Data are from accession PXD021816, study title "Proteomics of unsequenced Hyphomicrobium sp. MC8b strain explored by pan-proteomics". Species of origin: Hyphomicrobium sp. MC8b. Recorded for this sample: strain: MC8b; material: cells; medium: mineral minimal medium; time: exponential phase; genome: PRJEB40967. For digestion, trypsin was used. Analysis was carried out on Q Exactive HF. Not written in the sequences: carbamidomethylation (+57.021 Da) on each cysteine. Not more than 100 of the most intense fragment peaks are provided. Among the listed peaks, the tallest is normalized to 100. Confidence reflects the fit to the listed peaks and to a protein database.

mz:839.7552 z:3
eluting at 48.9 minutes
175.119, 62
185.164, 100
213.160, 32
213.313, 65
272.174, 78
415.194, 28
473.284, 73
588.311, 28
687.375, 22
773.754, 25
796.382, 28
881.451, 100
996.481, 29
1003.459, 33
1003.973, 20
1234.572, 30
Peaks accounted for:
175.119: y1
185.164: a2
213.160: b2
415.194: WID internal
473.284: y4
588.311: y5
687.375: y6
796.382: y14(2+)
881.451: y8
996.481: y9
1003.459: y18(2+)
1234.572: y11
What it could be:
* VIWIDEGLKNDHTDGHVDNIAR (probable, 90%)
Modifications: none | Elemental formula: C109H169N33O36 | Calculated mass: 2516.2408 Da | Mass error: +1.2 ppm | Intensity explained: 75% | Protein match: Agmatine deiminase (SAMN04488557_3333, A0A1I7NSZ7) | Neutral mass: 2516.244 Da | Order taken from the database: V1-I2, W3-I4, D5-L8, K9-D11, H12-T13, G15-H16, N19-A21